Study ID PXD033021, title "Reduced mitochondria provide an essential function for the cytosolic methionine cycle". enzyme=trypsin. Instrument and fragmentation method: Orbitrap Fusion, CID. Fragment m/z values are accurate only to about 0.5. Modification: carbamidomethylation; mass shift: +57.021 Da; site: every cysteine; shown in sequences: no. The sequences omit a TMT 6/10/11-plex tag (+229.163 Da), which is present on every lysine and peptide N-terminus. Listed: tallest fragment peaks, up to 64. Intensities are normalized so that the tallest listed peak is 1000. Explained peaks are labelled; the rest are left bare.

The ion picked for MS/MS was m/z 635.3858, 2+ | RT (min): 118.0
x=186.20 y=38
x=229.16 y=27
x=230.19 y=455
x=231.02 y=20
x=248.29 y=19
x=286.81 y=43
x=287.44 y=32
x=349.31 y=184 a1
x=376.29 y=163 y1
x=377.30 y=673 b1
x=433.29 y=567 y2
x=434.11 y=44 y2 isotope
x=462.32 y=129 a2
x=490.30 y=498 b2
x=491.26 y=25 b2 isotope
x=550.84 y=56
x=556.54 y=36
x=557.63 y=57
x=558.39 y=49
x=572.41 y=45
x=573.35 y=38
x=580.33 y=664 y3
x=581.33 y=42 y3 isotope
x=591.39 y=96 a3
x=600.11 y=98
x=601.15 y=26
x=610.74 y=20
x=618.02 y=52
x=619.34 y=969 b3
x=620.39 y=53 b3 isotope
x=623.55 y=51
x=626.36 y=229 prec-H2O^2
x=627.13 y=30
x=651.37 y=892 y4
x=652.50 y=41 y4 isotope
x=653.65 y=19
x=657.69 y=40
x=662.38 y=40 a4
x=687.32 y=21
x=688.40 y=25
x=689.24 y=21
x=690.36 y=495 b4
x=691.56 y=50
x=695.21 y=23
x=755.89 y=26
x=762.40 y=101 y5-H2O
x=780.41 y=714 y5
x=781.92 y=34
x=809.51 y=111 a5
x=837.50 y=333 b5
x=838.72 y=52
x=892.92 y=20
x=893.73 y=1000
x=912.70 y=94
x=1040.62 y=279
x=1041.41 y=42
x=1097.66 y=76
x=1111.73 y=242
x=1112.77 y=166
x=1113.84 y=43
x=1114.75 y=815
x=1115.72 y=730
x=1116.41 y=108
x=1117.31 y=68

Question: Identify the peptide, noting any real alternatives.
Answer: FLEAFGK (firm, 99%)